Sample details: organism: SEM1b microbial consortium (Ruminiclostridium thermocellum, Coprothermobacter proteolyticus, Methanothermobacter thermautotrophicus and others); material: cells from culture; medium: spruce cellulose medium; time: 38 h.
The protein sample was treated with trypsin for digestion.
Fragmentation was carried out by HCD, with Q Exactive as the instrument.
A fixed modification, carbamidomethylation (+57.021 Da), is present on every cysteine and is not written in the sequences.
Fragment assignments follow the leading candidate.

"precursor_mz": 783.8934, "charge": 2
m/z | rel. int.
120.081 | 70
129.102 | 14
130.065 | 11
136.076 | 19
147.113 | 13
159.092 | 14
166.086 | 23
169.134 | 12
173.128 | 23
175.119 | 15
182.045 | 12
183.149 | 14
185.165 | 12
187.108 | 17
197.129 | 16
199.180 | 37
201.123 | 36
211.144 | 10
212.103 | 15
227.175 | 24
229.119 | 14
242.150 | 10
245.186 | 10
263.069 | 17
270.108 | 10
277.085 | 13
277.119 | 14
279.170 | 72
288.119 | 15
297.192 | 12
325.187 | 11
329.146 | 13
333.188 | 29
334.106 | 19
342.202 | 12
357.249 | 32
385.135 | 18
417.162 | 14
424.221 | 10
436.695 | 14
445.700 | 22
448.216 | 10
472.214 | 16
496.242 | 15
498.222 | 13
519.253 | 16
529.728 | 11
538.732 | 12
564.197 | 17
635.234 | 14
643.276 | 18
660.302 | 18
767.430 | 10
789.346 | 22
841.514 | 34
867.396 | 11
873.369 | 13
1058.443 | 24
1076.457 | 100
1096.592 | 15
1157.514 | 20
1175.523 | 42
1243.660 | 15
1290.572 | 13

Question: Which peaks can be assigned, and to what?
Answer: 166.086 = y1 +F | 279.170 = y2 +I | 329.146 = b3 +QAE | 660.302 = b6 +LAM(+15.99) | 789.346 = b7 +E | 1076.457 = b10 +TAD | 1175.523 = b11 +V | 424.221 = b4-18 | 496.242 = b5-17 | 643.276 = b6-17 | 873.369 = b8-17 | 1058.443 = b10-18 | 1157.514 = b11-18 | 270.108 = TAD-18 internal | 288.119 = TAD internal | 417.162 = ETAD internal | 120.081 = immonium F

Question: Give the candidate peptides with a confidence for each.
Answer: QAELAM(+15.99)ETADVIIF, probability 0.99